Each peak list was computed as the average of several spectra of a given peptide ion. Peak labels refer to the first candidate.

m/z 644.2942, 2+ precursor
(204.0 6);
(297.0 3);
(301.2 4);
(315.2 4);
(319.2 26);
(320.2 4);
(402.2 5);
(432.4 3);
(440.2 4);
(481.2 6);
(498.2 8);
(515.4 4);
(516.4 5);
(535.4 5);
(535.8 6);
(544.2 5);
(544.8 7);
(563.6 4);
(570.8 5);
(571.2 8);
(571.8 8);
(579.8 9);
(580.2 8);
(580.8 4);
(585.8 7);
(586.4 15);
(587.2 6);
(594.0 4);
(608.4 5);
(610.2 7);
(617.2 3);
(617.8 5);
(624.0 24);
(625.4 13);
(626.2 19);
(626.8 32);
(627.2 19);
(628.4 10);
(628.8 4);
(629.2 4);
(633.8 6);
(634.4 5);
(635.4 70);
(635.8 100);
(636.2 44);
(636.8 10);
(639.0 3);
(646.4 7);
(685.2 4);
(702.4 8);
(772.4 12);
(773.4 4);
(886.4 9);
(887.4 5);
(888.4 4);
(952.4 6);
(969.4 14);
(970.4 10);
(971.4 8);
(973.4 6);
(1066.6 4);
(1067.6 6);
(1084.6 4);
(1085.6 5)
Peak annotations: 319.2 (y3 +DGK) | 432.4 (y4 +L) | 586.4 (y6 +PG) | 772.4 (y8 +EG) | 886.4 (y9 +N) | 973.4 (y10 +S) | 579.8 (y12(2+) +AN) | 315.2 (b3 +(ac)-SAN) | 402.2 (b4 +S) | 516.4 (b5 +N) | 702.4 (b7 +EG) | 969.4 (b10 +PGL) | 1084.6 (b11 +D) | 301.2 (y3-H2O) | 625.4 (y7-H2O) | 626.2 (y7-NH3) | 297.0 (b3-H2O) | 498.2 (b5-H2O) | 627.2 (b6-H2O) | 685.2 (b7-NH3) | 952.4 (b10-NH3) | 1066.6 (b11-H2O) | 1067.6 (b11-NH3) | 635.4 (precursor-H2O(2+)) | 773.4 (y8 iso1) | 887.4 (y9 iso1) | 970.4 (b10 iso1)
ID: (ac)-SANSNEGPGLDGK (firm)
Modifications: acetylation on the N-terminus | Calculated mass: 1286.5739 Da | Explained intensity: 43%

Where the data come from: Species sampled: Danio rerio. Fragmentation used: CID. Fragment masses are of low resolution, good to about 0.5 m/z.